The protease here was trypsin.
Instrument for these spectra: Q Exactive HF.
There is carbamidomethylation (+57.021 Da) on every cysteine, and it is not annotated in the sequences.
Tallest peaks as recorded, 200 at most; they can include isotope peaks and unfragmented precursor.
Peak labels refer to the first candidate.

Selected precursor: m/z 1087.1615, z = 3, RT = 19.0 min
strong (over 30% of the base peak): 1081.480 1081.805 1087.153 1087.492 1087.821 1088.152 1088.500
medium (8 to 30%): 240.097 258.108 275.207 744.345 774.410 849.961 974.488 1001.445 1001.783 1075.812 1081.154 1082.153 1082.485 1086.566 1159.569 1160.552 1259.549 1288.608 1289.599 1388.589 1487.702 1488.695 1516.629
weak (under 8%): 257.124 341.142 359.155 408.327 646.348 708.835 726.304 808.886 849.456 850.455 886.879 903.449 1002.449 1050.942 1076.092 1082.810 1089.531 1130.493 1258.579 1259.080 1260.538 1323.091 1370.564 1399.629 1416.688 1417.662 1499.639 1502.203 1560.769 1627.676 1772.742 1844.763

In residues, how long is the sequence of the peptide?
Length: 27 residues.

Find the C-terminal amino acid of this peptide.
K = lysine.

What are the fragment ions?
240.097 = b2-18; 257.124 = internal QQ; 258.108 = b2; 275.207 = y2; 341.142 = b3-18; 359.155 = b3; 646.348 = y5; 708.835 = y12(2+); 726.304 = b6-18; 744.345 = y13(2+); 774.410 = y6; 886.879 = b14(2+); 903.449 = y7; 974.488 = y8; 1001.445 = b8; 1002.449 = b8+i; 1050.942 = b17(2+); 1081.154 = prec-18(3+); 1081.480 = prec-18(3+)+i; 1081.805 = prec-18(3+)+2i; 1087.153 = prec(3+); 1087.492 = prec(3+)+i; 1087.821 = prec(3+)+2i; 1088.152 = prec(3+)+3i; 1130.493 = b9; 1159.569 = y10; 1258.579 = y21(2+); 1259.080 = y21(2+)+i; 1259.549 = b10; 1288.608 = y11; 1323.091 = y22(2+); 1370.564 = b11-18; 1388.589 = b11; 1399.629 = y12-17; 1416.688 = y12; 1487.702 = y13; 1488.695 = y13+i; 1516.629 = b12; 1627.676 = b13-17; 1772.742 = b14

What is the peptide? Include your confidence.
EQTQQEKEEEEQQQAQEANAEQQQDKK
Confidence: 99%
Alternatives: nothing close